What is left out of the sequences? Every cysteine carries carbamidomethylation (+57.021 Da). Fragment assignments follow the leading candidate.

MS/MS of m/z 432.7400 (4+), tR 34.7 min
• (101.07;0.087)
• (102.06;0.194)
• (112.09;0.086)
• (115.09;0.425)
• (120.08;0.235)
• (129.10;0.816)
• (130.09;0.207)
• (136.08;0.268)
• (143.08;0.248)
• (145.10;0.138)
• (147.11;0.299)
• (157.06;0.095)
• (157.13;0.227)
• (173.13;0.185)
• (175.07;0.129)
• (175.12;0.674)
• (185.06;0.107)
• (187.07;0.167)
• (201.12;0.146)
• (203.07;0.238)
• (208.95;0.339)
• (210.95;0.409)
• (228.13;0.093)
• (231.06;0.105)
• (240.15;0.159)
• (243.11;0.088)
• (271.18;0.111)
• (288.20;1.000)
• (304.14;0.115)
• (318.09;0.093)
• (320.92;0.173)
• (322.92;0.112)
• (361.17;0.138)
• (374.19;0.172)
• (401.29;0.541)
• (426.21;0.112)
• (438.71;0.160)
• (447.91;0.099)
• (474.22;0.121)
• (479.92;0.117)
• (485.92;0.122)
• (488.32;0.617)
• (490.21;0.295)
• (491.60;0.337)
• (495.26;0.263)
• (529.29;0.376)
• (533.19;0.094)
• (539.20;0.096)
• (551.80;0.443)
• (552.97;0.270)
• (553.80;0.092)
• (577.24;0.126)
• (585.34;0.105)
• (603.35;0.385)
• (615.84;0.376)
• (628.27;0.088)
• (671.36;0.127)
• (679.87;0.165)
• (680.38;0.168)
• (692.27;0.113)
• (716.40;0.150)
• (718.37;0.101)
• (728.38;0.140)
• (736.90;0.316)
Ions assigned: 175.12 (y1 +R); 374.19 (y6++); 438.71 (y7++ +E); 495.26 (y8++ +I); 551.80 (y9++ +L); 615.84 (y10++ +K); 679.87 (y11++ +Q); 736.90 (y12++ +N); 491.60 (y12+++); 529.29 (y13+++ +I); 552.97 (y14+++ +A); 143.08 (b2 +AA); 671.36 (y11-NH3++); 728.38 (y12-NH3++); 115.09 (a2); 101.07 (imm. Q); 102.06 (imm. E); 112.09 (imm. R-NH3); 680.38 (y11++ 13C)
Ranked matches:
1. AAINQKLIETGERER: 0.99
Modified residues: none | Molecular formula: C72H126N24O25 | Mass error: -1.0 ppm | Explained intensity: 34% | Bond coverage: 10 of 14 | Source protein: Transcription and mRNA export factor ENY2 (ENY2, Q9NPA8) | Location: 14-28 | Organism: Homo sapiens | Stretches of unproven order: T10-E14

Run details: The sample derives from Homo sapiens. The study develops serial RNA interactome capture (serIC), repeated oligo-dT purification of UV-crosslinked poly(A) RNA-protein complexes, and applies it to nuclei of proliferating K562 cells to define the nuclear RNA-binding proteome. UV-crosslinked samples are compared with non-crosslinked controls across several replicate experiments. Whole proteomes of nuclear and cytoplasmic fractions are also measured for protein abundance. The sample: strain: K562; material: cytoplasmic fraction; extract: total protein; method: nanoLC-MS/MS Q Exactive Plus, data-dependent. Protease: trypsin. For these spectra the fragmentation method was HCD.